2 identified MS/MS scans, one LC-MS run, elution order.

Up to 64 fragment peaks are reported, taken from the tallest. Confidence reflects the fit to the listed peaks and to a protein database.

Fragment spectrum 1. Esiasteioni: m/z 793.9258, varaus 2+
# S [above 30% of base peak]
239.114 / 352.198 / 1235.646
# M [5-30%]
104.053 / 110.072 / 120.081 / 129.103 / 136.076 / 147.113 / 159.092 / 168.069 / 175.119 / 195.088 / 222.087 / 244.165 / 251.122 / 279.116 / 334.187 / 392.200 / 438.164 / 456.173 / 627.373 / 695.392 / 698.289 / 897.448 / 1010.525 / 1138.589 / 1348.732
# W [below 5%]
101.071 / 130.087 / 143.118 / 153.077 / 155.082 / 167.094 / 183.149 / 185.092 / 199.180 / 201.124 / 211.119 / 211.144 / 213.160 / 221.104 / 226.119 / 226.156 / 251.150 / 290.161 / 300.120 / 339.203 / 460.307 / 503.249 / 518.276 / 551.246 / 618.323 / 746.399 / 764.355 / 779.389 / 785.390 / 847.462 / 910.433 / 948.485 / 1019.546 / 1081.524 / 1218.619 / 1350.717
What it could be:
1) THLPGAISDMIYIR (99%)
Formula: C71H115N19O20S
Calculated mass: 1585.8286 Da
Protein: D-beta-hydroxybutyrate dehydrogenase, mitochondrial (BDH1, Q02338)
What each peak is:
mz,ion
104.053,imm(M)
110.072,imm(H)
136.076,imm(Y)
155.082,int PG
175.119,y1
183.149,int LP-CO
201.124,int IS
211.119,a2
211.144,int LP
221.104,b2-H2O
226.119,int PGA
239.114,b2
251.150,int HL
334.187,b3-H2O
339.203,int LPGA
352.198,b3
503.249,b10-H2O++
618.323,y11++
695.392,y5
897.448,y7
1138.589,y10
1218.619,y11-NH3
1235.646,y11
1348.732,y12

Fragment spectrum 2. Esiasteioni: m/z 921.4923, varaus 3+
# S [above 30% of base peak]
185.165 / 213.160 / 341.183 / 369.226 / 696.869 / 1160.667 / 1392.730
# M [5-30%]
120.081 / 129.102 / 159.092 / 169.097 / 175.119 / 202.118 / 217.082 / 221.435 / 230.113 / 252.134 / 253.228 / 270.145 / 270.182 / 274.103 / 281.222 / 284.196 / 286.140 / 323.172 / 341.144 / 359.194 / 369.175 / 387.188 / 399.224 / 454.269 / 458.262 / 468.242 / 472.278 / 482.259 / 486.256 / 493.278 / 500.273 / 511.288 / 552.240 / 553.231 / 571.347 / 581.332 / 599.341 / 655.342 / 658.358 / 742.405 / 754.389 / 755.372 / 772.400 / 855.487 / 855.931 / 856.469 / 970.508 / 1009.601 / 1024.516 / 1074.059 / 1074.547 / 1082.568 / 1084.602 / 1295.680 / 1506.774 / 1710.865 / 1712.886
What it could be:
1) LVTDGLPATALGFNPPDLDIMNKPPR (90%)
Formula: C124H200N32O37S
Calculated mass: 2761.4473 Da
Protein: Sarcoplasmic/endoplasmic reticulum calcium ATPase 2 (ATP2A2, P16615)
What each peak is:
mz,ion
120.081,imm(F)
169.097,int PA
175.119,y1
185.165,a2
213.160,b2
217.082,int TD
252.134,int PAT-H2O
270.145,int PAT
274.103,int TDG
286.140,int DGL
341.183,int PATA
369.226,y3
387.188,int TDGL
454.269,int PATAL
458.262,a5
468.242,b5-H2O
486.256,b5
511.288,int PATALG
571.347,a6
581.332,b6-H2O
599.341,b6
696.869,y12++
742.405,y6
855.487,y7
855.931,y15++
970.508,y8
1074.059,y20-NH3++
1082.568,y20++
1295.680,y11
1392.730,y12
1506.774,y13
1710.865,y15

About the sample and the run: The sample derives from Homo sapiens. Recorded for this sample: material: liver tissue; method: LC-MS/MS, Q Exactive HF. Which fragmentation method? HCD.